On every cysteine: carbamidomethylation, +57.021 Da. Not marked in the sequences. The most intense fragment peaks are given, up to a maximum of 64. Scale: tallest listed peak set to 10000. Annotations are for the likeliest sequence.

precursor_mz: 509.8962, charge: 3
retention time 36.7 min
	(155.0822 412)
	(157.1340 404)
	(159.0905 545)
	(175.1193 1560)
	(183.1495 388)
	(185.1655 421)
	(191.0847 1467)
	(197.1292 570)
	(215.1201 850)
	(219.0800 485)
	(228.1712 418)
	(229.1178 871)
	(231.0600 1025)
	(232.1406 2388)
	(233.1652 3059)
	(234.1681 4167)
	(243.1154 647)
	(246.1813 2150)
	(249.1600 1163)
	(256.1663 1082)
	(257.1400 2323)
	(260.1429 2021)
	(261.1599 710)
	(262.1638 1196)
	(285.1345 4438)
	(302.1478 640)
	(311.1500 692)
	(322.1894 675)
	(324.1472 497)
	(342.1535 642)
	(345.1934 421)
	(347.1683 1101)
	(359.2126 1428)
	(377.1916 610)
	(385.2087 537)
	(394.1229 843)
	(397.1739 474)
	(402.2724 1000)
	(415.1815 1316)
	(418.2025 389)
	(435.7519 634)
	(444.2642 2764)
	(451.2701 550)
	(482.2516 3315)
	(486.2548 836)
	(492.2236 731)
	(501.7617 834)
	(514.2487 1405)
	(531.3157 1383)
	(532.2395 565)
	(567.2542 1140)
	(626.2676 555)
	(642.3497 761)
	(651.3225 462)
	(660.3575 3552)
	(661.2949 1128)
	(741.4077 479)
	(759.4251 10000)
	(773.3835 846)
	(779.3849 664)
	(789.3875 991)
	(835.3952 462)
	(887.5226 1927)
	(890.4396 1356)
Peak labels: 175.1193 (y1), 890.4396 (y7), 249.1600 (a2), 661.2949 (y5), 789.3875 (y6), 532.2395 (y4), 626.2676 (y10 2+), 418.2025 (y3)
Suggested sequence: LYDDMTKENQDR
Conf.: 90%
Modified residues: none
Molecular formula: C62H98N18O25S
Monoisotopic mass: 1526.6671 Da
Error: -0.2 ppm
Matched intensity: 9%
Backbone bonds with an ion: 7 of 11
Protein match: 26S proteasome non-ATPase regulatory subunit 6 (101735567, A0A8R1WN58)
Location: 65-76
Protein's organism: Bombyx mori
Measured neutral mass: 1526.667 Da
Probably co-isolated: MKVEEGVVK (2+, m/z 509.78): 246.1813 (y2), 260.1429 (b2), 359.2126 (b3), 402.2724 (y4), 531.3157 (y5), 660.3575 (y6), 759.4251 (y7), 773.3835 (b7), 887.5226 (y8)

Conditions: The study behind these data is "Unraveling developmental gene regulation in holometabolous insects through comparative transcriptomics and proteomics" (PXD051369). The sample was sourced from Bombyx mori. Sample details: material: whole animal; time: egg, freshly laid (white); stage: egg. Cleavage enzyme: trypsin. Acquisition details: instrument Orbitrap Exploris 480, fragmentation HCD.